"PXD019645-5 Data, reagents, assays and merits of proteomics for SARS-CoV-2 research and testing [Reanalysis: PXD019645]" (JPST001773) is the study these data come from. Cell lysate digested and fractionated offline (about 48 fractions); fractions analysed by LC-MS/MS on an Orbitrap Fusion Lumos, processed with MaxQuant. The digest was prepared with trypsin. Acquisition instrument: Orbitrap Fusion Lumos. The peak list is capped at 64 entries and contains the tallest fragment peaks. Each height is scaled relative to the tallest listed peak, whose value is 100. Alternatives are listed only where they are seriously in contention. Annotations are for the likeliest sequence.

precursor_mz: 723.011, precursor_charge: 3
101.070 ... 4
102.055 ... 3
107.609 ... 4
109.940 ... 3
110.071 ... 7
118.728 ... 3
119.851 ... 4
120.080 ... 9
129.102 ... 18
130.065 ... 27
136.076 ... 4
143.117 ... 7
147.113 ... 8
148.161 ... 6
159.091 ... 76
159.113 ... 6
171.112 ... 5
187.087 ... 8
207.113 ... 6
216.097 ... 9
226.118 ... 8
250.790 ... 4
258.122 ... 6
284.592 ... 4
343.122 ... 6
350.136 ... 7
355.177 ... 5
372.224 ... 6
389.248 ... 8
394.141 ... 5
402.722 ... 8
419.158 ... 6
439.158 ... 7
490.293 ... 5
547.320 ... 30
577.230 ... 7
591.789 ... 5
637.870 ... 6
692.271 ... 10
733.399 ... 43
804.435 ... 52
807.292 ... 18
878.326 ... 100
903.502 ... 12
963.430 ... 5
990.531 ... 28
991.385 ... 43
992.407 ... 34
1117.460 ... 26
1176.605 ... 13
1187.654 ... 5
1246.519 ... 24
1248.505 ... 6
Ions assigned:
y(1)+ +K 147.113
y(3)+ +NK 389.248
y(4)+ +T 490.293
y(5)+ +G 547.320
y(6)+ +W 733.399
y(7)+ +A 804.435
y(7)++ 402.722
y(8)+ +V 903.502
y(9)+ +S 990.531
y(10)+ +W 1176.605
b(5)+ 577.230
b(6)+ +D 692.271
b(7)+ +D 807.292
b(8)+ +A 878.326
y(1)-H2O+ 129.102
y(3)-NH3+ 372.224
b(11)-H2O+ 1246.519
internal VA-CO 143.117
internal VA 171.112
internal TN 216.097
internal AW 258.122
internal AHDD 439.158
imm(Q) 101.070
imm(E) 102.055
imm(H) 110.071
imm(W) 159.091
Possible peptides:
  (pyro)-QEQAHDDAIWSVAWGTNKK | 99%
Modifications: cyclisation to pyroglutamate on the N-terminus | Precursor neutral mass: 2166.011 Da